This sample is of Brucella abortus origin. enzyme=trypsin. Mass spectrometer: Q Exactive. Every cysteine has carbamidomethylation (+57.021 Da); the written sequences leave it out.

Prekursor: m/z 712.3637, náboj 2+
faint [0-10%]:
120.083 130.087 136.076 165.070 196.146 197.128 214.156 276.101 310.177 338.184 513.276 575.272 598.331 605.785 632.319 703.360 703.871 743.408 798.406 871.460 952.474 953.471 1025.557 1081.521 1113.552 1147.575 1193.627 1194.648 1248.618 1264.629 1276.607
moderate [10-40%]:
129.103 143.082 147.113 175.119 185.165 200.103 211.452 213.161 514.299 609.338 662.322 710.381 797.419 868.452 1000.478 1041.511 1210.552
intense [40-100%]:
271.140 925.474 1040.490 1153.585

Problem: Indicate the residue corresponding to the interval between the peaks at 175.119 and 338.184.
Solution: Taking the difference yields 163.065, in agreement with tyrosine (Y), residue mass 163.063.

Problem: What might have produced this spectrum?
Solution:
* AAQIDGASTGTIYR: very high, 99%

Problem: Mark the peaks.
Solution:
m/z 175.119: y1
m/z 338.184: y2
m/z 609.338: y5
m/z 710.381: y6
m/z 797.419: y7
m/z 868.452: y8
m/z 925.474: y9
m/z 1153.585: y11
m/z 143.082: b2
m/z 271.140: b3
m/z 1264.629: y12-NH3
m/z 632.319: y12-H2O 2+
m/z 703.360: prec-H2O 2+
m/z 200.103: int(AQ)
m/z 136.076: immonium Y